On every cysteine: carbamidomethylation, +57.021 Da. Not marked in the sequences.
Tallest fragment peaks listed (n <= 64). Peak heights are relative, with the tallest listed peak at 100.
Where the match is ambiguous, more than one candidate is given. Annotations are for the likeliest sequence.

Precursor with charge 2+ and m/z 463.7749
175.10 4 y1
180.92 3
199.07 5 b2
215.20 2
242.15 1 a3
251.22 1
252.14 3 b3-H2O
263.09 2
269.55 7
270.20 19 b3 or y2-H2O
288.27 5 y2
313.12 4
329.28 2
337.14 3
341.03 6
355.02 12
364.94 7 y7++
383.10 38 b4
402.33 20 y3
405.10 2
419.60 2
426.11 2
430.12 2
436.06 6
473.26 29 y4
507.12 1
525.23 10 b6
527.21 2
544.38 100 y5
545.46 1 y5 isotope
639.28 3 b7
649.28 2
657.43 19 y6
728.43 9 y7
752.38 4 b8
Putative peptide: [+42.0106]-VGAIAANIR [85%]
Mods: acetylation on the N-terminus
Chemical formula: C40H71N13O12
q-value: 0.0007
Species: Bacillus subtilis
Measured neutral mass: 925.535 Da
Order not fixed by the main ion series: V1-G2

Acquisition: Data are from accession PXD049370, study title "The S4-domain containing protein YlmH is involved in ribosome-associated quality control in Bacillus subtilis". The sample is from Bacillus subtilis subsp. subtilis str. 168. Recorded for this sample: strain: 168; material: cells; medium: LB; extract: anti-FLAG affinity pull-down, in-gel tryptic digest. Protein digestion was performed with trypsin. Note that the instrument was Q Exactive Plus. Fragment masses are of low resolution, good to about 0.5 m/z.